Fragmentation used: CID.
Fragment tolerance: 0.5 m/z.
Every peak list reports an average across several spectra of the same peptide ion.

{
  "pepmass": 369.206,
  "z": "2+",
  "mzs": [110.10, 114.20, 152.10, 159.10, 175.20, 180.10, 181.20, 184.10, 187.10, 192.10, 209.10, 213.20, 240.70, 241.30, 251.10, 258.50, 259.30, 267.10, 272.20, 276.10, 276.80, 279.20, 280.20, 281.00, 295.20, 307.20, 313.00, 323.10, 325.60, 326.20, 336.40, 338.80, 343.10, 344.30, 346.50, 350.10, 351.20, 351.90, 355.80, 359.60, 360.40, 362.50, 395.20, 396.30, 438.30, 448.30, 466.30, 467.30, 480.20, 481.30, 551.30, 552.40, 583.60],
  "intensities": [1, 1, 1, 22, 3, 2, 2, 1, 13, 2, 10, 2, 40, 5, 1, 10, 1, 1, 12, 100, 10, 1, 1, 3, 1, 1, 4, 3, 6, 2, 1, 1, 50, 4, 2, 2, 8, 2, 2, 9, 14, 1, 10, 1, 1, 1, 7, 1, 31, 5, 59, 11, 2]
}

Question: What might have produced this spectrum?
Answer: SVAHAPR
Estimated probability: 0.99

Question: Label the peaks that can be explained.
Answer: a2 at 159.10 | y1 at 175.20 | b2 at 187.10 | y4^2+ at 240.70 | y2 at 272.20 | y5^2+ at 276.10 | y6^2+ at 325.60 | y3-NH3 at 326.20 | y3 at 343.10 | precursor-H2O^2+ at 360.40 | b4 at 395.20 | b4 13C at 396.30 | b5 at 466.30 | b5 13C at 467.30 | y4 at 480.20 | y4 13C at 481.30 | y5 at 551.30 | y5 13C at 552.40

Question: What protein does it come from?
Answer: Large ribosomal subunit protein uL23A (rpl2501, Q10330), residues 49 to 55.

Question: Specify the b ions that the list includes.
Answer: b2, b4 and b5.

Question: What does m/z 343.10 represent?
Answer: m/z 343.10 = y3; the last 3 residues (APR), charge 1+.

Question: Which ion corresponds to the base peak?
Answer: m/z: 276.10 | Ion: y5^2+ | Description: the last 5 residues (AHAPR), charge 2+